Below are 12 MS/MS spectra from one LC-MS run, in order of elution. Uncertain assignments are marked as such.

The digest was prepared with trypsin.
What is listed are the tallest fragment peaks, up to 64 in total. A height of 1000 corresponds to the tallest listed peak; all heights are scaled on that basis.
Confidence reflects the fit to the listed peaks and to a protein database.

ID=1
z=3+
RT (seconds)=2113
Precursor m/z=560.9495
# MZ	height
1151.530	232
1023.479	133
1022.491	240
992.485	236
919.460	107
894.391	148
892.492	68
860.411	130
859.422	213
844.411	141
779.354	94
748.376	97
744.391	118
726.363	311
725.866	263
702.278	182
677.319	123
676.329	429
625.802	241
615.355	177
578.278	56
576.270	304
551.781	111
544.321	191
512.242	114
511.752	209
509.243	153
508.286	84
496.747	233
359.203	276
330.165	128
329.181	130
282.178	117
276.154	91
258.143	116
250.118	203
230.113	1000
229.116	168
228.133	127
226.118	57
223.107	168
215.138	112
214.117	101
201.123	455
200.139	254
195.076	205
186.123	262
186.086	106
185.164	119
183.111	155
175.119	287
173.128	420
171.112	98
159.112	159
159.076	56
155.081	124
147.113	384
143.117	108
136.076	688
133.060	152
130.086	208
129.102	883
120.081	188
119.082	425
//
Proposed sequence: TQVTVEYDEAGKPSR isolated at M+1 (99%)
Molecular formula: C71H114N20O27
Cleavages seen: 11 of 14
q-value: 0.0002
Order not fixed by the main ion series: T1-Q2, G11-K12, P13-S14
Identified fragments:
imm(Y) 136.08
y1 175.12
b2 230.11
b3 329.18
TVE internal 330.17
y3 359.20
y9(2+) 511.75
y5 544.32
y10(2+) 576.27
y6 615.36
y11(2+) 625.80
y12(2+) 676.33
y13(2+) 725.87
y13(2+)+i 726.36
y7 744.39
y8 859.42
y9 1022.49
y10 1151.53

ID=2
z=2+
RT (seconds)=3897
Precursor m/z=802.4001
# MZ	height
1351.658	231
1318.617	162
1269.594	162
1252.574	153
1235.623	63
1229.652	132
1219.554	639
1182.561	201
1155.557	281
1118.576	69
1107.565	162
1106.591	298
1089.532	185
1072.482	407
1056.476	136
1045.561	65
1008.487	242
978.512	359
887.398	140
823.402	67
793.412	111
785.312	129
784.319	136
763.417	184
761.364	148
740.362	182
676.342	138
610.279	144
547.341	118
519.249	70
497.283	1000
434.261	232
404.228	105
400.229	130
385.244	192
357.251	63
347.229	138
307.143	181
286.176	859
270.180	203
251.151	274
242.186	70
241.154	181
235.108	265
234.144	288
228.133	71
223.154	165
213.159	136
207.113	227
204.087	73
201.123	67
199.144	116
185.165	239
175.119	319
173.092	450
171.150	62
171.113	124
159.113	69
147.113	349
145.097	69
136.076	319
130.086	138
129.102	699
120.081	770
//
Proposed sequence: none found

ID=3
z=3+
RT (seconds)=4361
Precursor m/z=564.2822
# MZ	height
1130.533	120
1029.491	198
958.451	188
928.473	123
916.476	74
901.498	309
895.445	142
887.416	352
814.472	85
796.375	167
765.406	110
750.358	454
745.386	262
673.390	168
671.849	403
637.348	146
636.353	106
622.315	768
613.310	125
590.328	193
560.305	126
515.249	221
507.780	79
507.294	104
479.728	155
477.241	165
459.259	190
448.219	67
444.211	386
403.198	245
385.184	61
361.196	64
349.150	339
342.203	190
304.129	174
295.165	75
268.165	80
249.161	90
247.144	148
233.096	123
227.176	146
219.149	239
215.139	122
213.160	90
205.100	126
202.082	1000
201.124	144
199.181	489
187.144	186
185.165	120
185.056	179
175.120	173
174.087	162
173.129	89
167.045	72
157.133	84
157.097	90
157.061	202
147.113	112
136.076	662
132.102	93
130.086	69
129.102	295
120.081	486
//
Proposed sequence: SNFVLTAAHC[+57.0215]ISNTR (99%)
Molecular formula: C71H115N23O23S
Mass error: -0.5 ppm
Cleavages seen: 11 of 14
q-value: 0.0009
Protein: Chymotrypsin-C (CTRC, Q99895)
Order not fixed by the main ion series: S1-N2, S12-T14
Identified fragments:
imm(F) 120.08
IS-28 internal 173.13
a2 174.09
y1 175.12
b2-17 185.06
VL-28 internal 185.17
LT-28 internal 187.14
IS internal 201.12
b2 202.08
VL internal 213.16
LT internal 215.14
FV-28 internal 219.15
FV internal 247.14
b3 349.15
y7(2+) 444.21
b4 448.22
y4 477.24
y8(2+) 479.73
y9(2+) 515.25
y5 590.33
y11-18(2+) 613.31
y11(2+) 622.32
y12(2+) 671.85
y13(2+) 745.39
y6 750.36
y7 887.42
y8 958.45
y9 1029.49
y10 1130.53

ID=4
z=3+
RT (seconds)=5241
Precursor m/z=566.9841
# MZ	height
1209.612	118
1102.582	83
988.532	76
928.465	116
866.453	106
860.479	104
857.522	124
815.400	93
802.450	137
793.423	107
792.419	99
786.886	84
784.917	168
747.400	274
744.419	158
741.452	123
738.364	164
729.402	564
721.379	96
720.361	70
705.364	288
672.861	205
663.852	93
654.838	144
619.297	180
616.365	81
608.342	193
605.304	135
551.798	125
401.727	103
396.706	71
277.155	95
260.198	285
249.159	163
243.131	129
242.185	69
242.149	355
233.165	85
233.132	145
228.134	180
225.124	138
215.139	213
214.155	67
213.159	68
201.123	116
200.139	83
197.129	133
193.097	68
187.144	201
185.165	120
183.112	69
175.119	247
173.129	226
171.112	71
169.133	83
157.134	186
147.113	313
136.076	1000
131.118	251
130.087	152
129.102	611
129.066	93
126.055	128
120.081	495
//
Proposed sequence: IQLELNQVK[+14.0157]SEIDR (35%); IQLELNQVKSEID[+14.0157]R (5%); something else (60%)
The peaks do not settle the modification site.
Identified fragments for the leading candidate:
y1 175.12
a2 214.16
b2-17 225.12
b2 242.15
y9(2+) 551.80
y10(2+) 608.34
y5 619.30
y11-18(2+) 663.85
y11(2+) 672.86
y12(2+) 729.40
y13-17(2+) 784.92
y13(2+) 793.42
y7 860.48
y8 988.53
y9 1102.58

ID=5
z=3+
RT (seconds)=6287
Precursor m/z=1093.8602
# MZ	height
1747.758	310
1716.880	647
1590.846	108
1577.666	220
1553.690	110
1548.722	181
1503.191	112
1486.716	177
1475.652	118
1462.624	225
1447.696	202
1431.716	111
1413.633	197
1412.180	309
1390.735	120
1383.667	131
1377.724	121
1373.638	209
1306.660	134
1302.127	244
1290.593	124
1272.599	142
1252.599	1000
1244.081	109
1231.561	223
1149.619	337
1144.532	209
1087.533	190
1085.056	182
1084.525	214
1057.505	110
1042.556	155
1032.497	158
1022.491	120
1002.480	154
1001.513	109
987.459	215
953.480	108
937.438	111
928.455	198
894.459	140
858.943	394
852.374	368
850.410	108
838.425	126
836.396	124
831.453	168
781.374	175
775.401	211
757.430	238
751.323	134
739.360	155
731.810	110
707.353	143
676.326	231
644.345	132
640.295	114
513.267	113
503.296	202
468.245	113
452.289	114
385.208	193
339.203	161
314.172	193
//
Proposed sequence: AIEAAGYVPGKDVFIGLDC[+57.0215]ASSEFYDAERK isolated at M+1 (99%)
Molecular formula: C146H220N36O48S
Cleavages seen: 15 of 29
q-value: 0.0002
Order not fixed by the main ion series: A1-E3, P9-I15, G16-L17, C19-A20, Y25-D26, A27-K30
Identified fragments:
b3 314.17
b4 385.21
y4 503.30
b6 513.27
PGKDVF internal 644.35
b7 676.33
y12(2+) 731.81
b8 775.40
y6 781.37
y7 928.46
y8 1057.51
prec-18(3+) 1087.53
y9 1144.53
y10 1231.56
y22-17(2+) 1244.08
y22(2+) 1252.60
y23(2+) 1302.13
y24(2+) 1383.67
y25(2+) 1412.18
y26(2+) 1447.70
y12 1462.62
y13 1577.67
y15 1747.76

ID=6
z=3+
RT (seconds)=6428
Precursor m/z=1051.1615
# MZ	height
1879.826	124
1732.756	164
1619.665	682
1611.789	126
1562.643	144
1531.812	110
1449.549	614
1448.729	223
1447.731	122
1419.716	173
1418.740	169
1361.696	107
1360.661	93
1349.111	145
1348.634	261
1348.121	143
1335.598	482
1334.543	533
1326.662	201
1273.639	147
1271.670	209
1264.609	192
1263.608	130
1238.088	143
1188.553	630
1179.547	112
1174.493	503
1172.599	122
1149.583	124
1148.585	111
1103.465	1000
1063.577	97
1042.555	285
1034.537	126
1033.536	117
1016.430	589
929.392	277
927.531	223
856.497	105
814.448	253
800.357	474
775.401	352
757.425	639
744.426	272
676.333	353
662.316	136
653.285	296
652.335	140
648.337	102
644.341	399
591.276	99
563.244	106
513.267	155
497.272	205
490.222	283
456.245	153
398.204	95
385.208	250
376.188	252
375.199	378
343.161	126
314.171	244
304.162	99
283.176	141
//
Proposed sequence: AIEAAGYVPGKDVFIGLDC[+57.0215]ASSEFYDAER isolated at M+1 (99%)
Molecular formula: C140H208N34O47S
Cleavages seen: 22 of 28
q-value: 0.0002
Order not fixed by the main ion series: A1-E3, P9-D12, E28-R29
Identified fragments:
PGK internal 283.18
y2 304.16
b3 314.17
y3 375.20
b4 385.21
PGKD internal 398.20
b5 456.25
y4 490.22
PGKDV internal 497.27
b6 513.27
PGKDVF internal 644.34
a7 648.34
y5 653.29
b7 676.33
b8 775.40
y6 800.36
y7 929.39
y8 1016.43
y9 1103.47
b12 1172.60
y10 1174.49
y21-18(2+) 1179.55
y21(2+) 1188.55
y22(2+) 1238.09
b13 1271.67
y11 1334.54
y24(2+) 1348.12
y24(2+)+i 1348.63
b14 1418.74
y12 1449.55
b15 1531.81
y13 1562.64
y14 1619.67
y15 1732.76
y16 1879.83

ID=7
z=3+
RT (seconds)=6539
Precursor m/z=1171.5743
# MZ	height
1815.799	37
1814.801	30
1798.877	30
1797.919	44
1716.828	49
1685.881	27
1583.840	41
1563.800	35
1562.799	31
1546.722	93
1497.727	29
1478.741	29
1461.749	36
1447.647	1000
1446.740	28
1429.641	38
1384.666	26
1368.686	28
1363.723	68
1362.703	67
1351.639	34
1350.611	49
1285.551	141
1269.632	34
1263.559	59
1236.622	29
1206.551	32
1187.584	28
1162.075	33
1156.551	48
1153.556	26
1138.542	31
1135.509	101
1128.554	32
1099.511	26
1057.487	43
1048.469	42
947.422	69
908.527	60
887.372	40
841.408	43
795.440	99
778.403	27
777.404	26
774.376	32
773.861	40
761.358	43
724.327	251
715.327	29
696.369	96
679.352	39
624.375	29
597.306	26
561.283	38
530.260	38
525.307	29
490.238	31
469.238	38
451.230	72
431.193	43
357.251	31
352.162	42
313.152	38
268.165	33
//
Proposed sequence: GNPTVQVVLDTEDGAQGLGLVPSGASTGEAEAWER isolated at M+2 (99%)
Molecular formula: C149H236N42O56
Cleavages seen: 18 of 34
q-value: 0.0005
Order not fixed by the main ion series: G1-V5, D10-D13, G14-L18, G19-L20, G28-E29, A30-E31, W33-R35
Identified fragments:
NPT internal 313.15
b4-18 352.16
b5-18 451.23
b5 469.24
y3 490.24
PTVQV internal 525.31
y4 561.28
b6 597.31
PTVQVV internal 624.38
b7-17 679.35
b7 696.37
y14-18(2+) 715.33
y14(2+) 724.33
y6 761.36
y15(2+) 773.86
b8-17 778.40
b8 795.44
b9 908.53
y8 947.42
y9 1048.47
y10 1135.51
y11 1206.55
b12-17 1236.62
y12 1263.56
y13 1350.61
b13-17 1351.64
b13 1368.69
y14-18 1429.64
y14 1447.65
b15-18 1478.74
y15 1546.72
y17 1716.83

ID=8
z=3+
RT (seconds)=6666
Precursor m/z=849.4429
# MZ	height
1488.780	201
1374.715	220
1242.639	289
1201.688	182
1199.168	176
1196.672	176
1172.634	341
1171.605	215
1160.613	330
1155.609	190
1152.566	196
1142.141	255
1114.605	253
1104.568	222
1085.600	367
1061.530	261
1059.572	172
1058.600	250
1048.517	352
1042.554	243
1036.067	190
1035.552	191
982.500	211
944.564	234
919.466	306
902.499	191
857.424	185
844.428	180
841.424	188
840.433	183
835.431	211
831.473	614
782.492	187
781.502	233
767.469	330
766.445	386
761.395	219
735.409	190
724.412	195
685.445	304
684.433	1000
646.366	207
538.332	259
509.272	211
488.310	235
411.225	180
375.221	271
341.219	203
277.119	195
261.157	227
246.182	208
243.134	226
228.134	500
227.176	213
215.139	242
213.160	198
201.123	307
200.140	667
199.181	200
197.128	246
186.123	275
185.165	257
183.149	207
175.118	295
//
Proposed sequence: AGKPAIEVFEEAMNNIM[+15.9949]PVLEVK isolated at M+1 (99%)
Molecular formula: C113H185N27O35S2
Cleavages seen: 13 of 22
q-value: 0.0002
Order not fixed by the main ion series: A1-I6, E7-V8, F9-E10, P18-V19, V22-K23
Identified fragments:
y2 246.18
b6-17(2+) 261.16
y3 375.22
PAIE internal 411.23
y4 488.31
b6 538.33
y6 684.43
b8 766.45
y7-64 767.47
y7 831.47
y8 944.56
b10 1042.55
y9 1058.60
y10-17 1155.61
b11 1171.61
y10 1172.63
b12 1242.64
y12 1374.72

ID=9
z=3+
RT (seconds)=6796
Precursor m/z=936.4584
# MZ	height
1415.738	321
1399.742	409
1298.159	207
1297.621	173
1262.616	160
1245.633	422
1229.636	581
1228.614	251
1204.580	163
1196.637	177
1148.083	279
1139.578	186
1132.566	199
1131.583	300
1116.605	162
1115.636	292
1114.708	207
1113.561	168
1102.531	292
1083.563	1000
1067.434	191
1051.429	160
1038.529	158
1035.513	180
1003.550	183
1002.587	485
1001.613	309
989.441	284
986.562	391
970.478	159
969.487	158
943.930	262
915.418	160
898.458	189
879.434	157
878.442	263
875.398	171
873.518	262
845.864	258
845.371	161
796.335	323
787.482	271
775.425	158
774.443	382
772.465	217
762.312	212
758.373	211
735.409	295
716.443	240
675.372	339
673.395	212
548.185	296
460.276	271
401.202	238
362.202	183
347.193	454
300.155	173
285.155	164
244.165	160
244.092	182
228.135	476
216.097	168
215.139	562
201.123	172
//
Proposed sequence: ASMPGMM[+15.9949]DTILNLGLNEEVVNTLAEK isolated at M+1 (25%); ASMP[+15.9949]GMMDTILNLGLNEEVVNTLAEK isolated at M+1 (25%); ASMPGM[+15.9949]MDTILNLGLNEEVVNTLAEK isolated at M+1 (20%); ASM[+15.9949]PGMMDTILNLGLNEEVVNTLAEK isolated at M+1 (10%); something else (20%)
The peaks do not settle the modification site.
Identified fragments for the leading candidate:
y3 347.19
y4 460.28
y6 675.37
y7 774.44
y8 873.52
b10 1051.43
y10-18 1113.56
y10 1131.58
y11-17 1228.61
y11 1245.63
y13 1415.74

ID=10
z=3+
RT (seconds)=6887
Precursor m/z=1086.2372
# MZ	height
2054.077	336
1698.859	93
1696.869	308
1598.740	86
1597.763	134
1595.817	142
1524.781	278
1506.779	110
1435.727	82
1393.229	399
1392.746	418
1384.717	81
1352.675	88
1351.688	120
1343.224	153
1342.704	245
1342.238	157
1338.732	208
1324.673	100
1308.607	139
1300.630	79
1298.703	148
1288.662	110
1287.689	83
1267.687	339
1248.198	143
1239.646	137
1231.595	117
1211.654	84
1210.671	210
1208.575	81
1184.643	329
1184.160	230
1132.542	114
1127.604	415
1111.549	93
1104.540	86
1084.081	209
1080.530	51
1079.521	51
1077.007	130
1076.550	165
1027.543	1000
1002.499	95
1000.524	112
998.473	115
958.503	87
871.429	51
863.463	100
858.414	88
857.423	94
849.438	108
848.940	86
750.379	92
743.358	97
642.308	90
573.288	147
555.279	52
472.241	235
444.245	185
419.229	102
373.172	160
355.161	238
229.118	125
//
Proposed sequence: DLSGVTSTQISLPFITAGEAGPLHLEMTLTR isolated at M+1 (99%)
Molecular formula: C143H235N37O47S
Cleavages seen: 18 of 30
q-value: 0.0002
Order not fixed by the main ion series: D1-L2, S3-G4, T8-Q9, P13-I15, G18-E19, P22-L23, E26-R31
Identified fragments:
b2 229.12
b4-18 355.16
b4 373.17
a5 444.25
b5 472.24
b6-18 555.28
b6 573.29
b7-18 642.31
b8-18 743.36
y6 750.38
y16(2+) 848.94
y16(2+)+i 849.44
y7 863.46
b9-18 871.43
y8 1000.52
b10 1002.50
y19(2+) 1027.54
y20(2+) 1084.08
y21(2+) 1127.60
y22(2+) 1184.16
y10 1210.67
y23-17(2+) 1239.65
y11 1267.69
y24(2+) 1298.70
y12 1338.73
y26(2+) 1392.75
y14-18 1506.78
y14 1524.78
y15 1595.82
y16 1696.87
y19 2054.08

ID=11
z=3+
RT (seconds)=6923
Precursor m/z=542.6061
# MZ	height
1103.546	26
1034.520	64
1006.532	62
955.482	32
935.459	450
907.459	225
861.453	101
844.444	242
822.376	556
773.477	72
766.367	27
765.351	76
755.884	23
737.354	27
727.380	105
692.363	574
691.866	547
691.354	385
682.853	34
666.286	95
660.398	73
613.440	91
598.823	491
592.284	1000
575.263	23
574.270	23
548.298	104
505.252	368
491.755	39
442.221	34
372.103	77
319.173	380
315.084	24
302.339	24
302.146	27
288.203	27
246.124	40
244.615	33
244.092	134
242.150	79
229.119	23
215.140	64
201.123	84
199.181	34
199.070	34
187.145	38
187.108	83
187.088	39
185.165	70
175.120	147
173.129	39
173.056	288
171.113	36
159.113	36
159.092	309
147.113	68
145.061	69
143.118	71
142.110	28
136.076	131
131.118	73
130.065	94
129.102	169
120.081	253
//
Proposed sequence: not identified

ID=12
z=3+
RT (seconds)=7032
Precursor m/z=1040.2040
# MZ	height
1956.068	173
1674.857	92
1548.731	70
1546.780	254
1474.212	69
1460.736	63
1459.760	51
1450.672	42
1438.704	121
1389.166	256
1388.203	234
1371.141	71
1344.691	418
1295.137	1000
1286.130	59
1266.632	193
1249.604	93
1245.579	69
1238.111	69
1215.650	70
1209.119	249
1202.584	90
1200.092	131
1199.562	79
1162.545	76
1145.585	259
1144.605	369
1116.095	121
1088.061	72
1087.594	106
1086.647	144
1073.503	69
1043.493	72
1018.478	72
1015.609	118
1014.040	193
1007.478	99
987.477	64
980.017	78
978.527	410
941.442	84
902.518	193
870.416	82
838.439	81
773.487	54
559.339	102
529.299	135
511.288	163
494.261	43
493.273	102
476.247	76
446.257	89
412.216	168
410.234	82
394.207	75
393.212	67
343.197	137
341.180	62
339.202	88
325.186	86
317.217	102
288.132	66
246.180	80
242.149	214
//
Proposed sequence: GLATSVGDEGGFAPALKSDEEAIETILEAVK isolated at M+1 (99%)
Molecular formula: C136H221N33O50
Cleavages seen: 22 of 30
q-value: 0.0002
Order not fixed by the main ion series: G1-A3, P14-L16, D19-E21, T25-I26, V30-K31
Identified fragments:
b3 242.15
y2 246.18
y3 317.22
b4-18 325.19
b4 343.20
b5-18 412.22
y4 446.26
b6-18 511.29
b6 529.30
y5 559.34
y7 773.49
y8 902.52
y18(2+) 978.53
b21-18(2+) 1007.48
y19(2+) 1014.04
y9 1015.61
b22-17(2+) 1043.49
b12-18 1073.50
y10 1086.65
y20(2+) 1087.59
y21(2+) 1116.10
y22(2+) 1144.61
b13 1162.55
y23(2+) 1209.12
y24(2+) 1266.63
y25-18(2+) 1286.13
y25(2+) 1295.14
y26(2+) 1344.69
y27(2+) 1388.20
y28(2+) 1438.70
y13 1459.76
y14 1546.78
y15 1674.86
y18 1956.07